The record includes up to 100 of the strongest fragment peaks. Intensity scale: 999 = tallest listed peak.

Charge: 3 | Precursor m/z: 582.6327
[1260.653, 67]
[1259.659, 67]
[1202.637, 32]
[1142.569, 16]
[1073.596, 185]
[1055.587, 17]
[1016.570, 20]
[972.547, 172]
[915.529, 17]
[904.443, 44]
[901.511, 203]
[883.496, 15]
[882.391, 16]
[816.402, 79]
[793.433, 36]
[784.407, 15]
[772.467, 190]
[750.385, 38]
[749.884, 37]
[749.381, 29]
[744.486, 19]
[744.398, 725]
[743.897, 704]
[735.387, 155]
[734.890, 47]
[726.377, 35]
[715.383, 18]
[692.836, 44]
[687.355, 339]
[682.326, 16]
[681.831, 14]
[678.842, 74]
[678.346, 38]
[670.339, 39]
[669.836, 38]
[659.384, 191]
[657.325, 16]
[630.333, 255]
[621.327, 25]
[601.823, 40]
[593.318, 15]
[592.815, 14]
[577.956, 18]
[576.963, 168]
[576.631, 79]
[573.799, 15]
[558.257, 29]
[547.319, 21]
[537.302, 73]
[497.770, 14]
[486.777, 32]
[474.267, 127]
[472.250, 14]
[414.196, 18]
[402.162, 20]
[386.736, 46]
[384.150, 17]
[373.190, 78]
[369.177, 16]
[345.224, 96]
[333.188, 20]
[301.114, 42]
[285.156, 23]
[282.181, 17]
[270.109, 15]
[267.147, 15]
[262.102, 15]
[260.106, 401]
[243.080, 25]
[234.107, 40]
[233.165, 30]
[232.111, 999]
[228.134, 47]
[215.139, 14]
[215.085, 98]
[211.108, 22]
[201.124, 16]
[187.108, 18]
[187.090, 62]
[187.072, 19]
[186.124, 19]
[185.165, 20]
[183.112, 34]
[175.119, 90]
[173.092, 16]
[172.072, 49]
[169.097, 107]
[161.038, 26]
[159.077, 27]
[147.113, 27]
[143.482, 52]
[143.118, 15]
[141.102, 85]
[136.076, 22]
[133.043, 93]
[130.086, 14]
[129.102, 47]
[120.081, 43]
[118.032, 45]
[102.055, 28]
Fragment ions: E immonium = 102.06, a1 = 133.04, int GE-CO = 159.08, int NG = 172.07, int TA = 173.09, y1 = 175.12, int GE = 187.07, int LN = 228.13, a2 = 232.11, b2 = 260.11, int LNG = 285.16, int NGE = 301.11, y3 = 345.22, b3 = 373.19, y6^2+ = 386.74, int NGET = 402.16, int LNGE = 414.20, y4 = 474.27, y8^2+ = 486.78, y9^2+ = 537.30, precursor-H2O^3+ = 576.63, precursor-NH3^3+ = 576.96, y10-H2O^2+ = 592.82, y10-H2O^2+ isotope = 593.32, y10^2+ = 601.82, y11-H2O^2+ = 621.33, y11^2+ = 630.33, y5 = 659.38, y12-H2O^2+ = 678.35, y12-NH3^2+ = 678.84, y12^2+ = 687.36, y13-H2O^2+ = 734.89, y13-NH3^2+ = 735.39, y13^2+ = 743.90, y13^2+ isotope = 744.40, y6 = 772.47, y14^2+ = 793.43, y7-H2O = 883.50, y7 = 901.51, y8 = 972.55, y9-H2O = 1055.59, y9 = 1073.60, y10 = 1202.64, y11 = 1259.66, y11 isotope = 1260.65
Top hit: C[Carbamidomethyl]VLNGETAEIK[Carbamidomethyl]EGIR
Match confidence: high
Elemental formula: C72H124N22O26S
Matched intensity: 79%
Backbone bonds with an ion: 13 of 14
Protein's organism: Caenorhabditis elegans
Measured neutral mass: 1744.876 Da
Order not fixed by the main ion series: G13-I14

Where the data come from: The biological source of the sample is Caenorhabditis elegans. Recorded for this sample: treatment: BS3 cross-linking; dose: 0.5 mM BS3; extract: in-gel trypsin digest of cross-linked bands. The protease here was trypsin. Which instrument? Orbitrap Ascend.